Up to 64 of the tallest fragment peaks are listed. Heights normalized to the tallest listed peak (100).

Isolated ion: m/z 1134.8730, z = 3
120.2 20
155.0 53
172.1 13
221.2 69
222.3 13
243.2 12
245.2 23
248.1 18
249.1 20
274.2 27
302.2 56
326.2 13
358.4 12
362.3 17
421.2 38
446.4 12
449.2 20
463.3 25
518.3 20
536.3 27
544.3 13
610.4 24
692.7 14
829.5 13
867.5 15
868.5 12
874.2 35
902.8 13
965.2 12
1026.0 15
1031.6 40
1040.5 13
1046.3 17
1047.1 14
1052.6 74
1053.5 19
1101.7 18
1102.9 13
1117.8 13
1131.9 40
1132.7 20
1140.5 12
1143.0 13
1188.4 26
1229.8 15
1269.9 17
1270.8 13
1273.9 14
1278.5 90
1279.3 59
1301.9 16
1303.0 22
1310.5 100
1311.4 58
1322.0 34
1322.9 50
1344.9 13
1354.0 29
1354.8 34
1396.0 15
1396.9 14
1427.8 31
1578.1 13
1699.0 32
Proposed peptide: TFPGFFSPM(+15.99)LGEFVSETESRGSESGIFTNTK
Confidence: 90%
PTMs: oxidation on M9 | Formula: C152H224N36O51S | Bond coverage: 10 of 30 | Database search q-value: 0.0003 | Protein: Fibrinogen alpha chain (FGA, P02671) | Residues: 528-558 | Organism: Homo sapiens
Peak assignments: {"120.2": "immonium F", "221.2": "a2", "248.1": "y2", "249.1": "b2", "362.3": "y3 or y6^2+", "463.3": "y4", "610.4": "y5", "692.7": "y19^3+ or y13^2+", "867.5": "y8", "874.2": "y24^3+", "965.2": "y18^2+", "1131.9": "y21^2+ or b20^2+", "1140.5": "y11", "1188.4": "y22^2+", "1303.0": "b24-H2O^2+", "1310.5": "y24^2+", "1354.0": "y25^2+", "1578.1": "b29^2+ or y29^2+"}

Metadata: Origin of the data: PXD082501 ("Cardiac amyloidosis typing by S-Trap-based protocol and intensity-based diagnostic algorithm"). The biological material was derived from Homo sapiens. The sample: material: endomyocardial biopsy, amyloid-rich microdissected area; clinical group: cardiac amyloidosis; extract: S-Trap tryptic digest. The protease here was trypsin. MS/MS on Orbitrap Fusion, fragmentation by HCD. The fragment scans are low resolution (about ±0.5 m/z).